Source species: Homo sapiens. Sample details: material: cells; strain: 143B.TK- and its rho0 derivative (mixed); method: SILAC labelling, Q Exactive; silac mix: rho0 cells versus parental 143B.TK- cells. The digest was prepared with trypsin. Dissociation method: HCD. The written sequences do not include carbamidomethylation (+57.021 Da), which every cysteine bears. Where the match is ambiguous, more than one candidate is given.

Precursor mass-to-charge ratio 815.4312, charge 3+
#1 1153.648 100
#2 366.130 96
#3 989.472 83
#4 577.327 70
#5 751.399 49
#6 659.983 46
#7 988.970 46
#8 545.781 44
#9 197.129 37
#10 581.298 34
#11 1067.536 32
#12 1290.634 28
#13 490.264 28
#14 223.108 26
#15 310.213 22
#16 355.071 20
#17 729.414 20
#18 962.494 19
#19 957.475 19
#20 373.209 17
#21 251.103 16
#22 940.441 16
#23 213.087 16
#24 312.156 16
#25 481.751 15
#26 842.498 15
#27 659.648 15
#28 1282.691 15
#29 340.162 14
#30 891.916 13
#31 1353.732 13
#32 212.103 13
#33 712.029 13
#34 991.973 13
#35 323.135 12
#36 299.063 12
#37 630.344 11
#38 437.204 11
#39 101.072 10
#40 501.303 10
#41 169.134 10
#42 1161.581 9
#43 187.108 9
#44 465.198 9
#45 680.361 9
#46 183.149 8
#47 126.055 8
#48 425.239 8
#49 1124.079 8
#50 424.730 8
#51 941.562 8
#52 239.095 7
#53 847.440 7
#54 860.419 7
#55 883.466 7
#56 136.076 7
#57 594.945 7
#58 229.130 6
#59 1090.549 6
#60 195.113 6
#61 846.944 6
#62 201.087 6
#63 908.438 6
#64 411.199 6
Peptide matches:
1. VPLPSADAPNQAEPDVLVEKPEK at M+1 (0.90)
Elemental formula: C108H175N27O37 | Calculated mass: 2442.2642 Da | Explained intensity: 49% | Protein match: PDZ domain-containing protein 8 (PDZD8, Q8NEN9) | Location: 599-621
Fragment matches: immonium Q (101.072); a2 (169.134); y3(2+) (187.108); b2 (197.129); internal AE (201.087); internal PN (212.103); internal PD (213.087); b3 (310.213); internal PDV (312.156); internal PNQ (340.162); y3 (373.209); internal APNQ (411.199); internal PDVL (425.239); y4 (501.303); y10(2+) (577.327); y5 (630.344); b7 (680.361); y20(3+) (712.029); y6 (729.414); b8 (751.399); y7 (842.498); y15(2+) (846.944); y15(2+) 13C (847.440); y8 (941.562); b10 (962.494); y20(2+) (1067.536); b11 (1090.549); y21(2+) (1124.079); y10 (1153.648); b12 (1161.581); y11 (1282.691); b13 (1290.634); y12 (1353.732)